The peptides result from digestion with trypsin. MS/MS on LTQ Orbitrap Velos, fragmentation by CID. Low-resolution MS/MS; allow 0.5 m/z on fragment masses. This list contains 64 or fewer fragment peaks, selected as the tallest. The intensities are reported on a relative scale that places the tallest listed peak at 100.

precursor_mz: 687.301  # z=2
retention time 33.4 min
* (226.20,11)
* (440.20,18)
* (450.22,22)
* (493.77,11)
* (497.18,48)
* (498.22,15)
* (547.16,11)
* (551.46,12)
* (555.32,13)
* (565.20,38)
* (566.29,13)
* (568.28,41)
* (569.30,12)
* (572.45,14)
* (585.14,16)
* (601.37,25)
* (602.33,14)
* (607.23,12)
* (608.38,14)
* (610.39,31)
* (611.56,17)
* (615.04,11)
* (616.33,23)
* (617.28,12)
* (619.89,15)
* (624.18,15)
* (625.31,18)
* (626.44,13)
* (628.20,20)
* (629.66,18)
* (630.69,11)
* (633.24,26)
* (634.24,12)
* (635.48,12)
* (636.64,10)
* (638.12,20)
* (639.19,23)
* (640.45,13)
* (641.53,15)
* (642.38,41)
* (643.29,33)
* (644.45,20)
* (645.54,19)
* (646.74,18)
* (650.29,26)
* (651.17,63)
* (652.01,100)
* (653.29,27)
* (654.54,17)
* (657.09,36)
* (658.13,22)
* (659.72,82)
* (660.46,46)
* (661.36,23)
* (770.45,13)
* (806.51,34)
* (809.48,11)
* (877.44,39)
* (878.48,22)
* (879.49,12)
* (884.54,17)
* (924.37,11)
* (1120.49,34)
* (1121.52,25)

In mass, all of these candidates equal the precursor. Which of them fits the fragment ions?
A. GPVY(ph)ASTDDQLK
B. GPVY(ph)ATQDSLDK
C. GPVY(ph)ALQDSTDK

C.

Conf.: confident, 99%
Assigned peaks:
450.22,y4+
565.20,y5+
806.51,y7+
877.44,y8+
1120.49,y9+
610.39,y10++
497.18,b4+
568.28,b5+
809.48,b7+
924.37,b8+
226.20,a3+
653.29,a6+
498.22,b4+ isotope
566.29,y5+ isotope
569.30,b5+ isotope
878.48,y8+ isotope
1121.52,y9+ isotope